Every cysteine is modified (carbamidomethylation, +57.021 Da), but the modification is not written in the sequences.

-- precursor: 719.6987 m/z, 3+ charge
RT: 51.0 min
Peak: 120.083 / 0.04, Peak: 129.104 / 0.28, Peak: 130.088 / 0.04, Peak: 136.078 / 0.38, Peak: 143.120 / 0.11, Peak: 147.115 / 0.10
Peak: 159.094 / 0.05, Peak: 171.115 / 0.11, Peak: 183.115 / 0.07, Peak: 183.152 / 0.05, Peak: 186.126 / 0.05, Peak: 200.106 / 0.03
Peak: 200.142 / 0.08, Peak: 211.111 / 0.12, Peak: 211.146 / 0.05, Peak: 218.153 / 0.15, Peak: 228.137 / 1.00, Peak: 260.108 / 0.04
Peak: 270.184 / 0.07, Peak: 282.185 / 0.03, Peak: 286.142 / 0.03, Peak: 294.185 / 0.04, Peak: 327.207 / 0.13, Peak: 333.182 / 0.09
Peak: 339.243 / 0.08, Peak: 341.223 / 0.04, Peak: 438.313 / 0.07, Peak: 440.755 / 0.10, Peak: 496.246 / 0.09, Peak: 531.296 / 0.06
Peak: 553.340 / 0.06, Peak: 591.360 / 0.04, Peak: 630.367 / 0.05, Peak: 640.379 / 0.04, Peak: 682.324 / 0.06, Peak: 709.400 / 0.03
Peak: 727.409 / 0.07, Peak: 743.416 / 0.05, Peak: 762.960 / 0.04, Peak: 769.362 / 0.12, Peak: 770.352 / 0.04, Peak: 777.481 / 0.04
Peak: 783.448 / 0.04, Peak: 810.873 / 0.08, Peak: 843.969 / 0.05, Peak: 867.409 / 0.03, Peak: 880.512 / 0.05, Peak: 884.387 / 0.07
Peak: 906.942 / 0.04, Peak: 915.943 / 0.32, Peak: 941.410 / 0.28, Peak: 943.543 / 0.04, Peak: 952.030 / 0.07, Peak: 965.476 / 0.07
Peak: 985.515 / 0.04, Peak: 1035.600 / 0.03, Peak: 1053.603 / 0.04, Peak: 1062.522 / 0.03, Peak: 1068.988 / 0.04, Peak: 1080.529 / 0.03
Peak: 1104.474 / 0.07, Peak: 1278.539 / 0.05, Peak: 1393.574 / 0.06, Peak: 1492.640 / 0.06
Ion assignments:
228.137: b2
136.078: immonium Y
915.943: y16(2+)
129.104: y1-H2O
941.410: y8
218.153: y2
327.207: b3
769.362: y6
211.111: b2-NH3
147.115: y1
496.246: y4
333.182: y3
339.243: int(PLK)
200.142: a2
810.873: y14(2+)
438.313: int(VPLK)
965.476: y17(2+)
1104.474: y9
884.387: y7
1393.574: y12
1492.640: y13
682.324: y5
553.340: int(PLKVD)
183.152: int(PL-CO)
1278.539: y11
159.094: immonium W
211.146: int(PL)
130.088: y1-NH3
906.942: y16-H2O(2+)
1053.603: b10
867.409: y15(2+)
1035.600: b10-H2O
Best match: LNVPLKVDSSYGDSWYDAK, 0.99
Chemical formula: C98H145N23O32
Bond coverage: 16 of 18
Protein: DNA polymerase I (polA, A0AAW9K2K1)
Neutral mass: 2156.074 Da

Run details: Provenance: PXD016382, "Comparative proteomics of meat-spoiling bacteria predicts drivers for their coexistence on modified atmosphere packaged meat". Sample details: material: bacterial cells; medium: meat simulation medium; time: exponential growth phase. The protein sample was treated with trypsin for digestion. The mass spectrometer used was Q Exactive HF-X, with HCD as the fragmentation method.